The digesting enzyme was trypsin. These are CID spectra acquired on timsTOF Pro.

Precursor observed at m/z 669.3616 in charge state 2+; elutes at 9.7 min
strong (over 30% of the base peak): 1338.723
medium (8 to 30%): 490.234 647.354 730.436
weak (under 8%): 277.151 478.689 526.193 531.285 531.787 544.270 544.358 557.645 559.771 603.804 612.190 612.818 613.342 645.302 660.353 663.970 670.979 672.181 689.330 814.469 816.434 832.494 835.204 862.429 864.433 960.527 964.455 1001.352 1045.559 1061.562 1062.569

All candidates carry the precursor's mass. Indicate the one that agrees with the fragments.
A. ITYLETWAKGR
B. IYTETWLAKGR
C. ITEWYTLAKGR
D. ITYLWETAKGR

Answer: B

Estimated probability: 99%
Fragment matches: b2 = 277.151 | y9(2+) = 531.285 | y5 = 544.358 | y10-18(2+) = 603.804 | y10(2+) = 612.818 | prec-18(2+) = 660.353 | y6 = 730.436 | y7-17 = 814.469 | y8 = 960.527 | y9 = 1061.562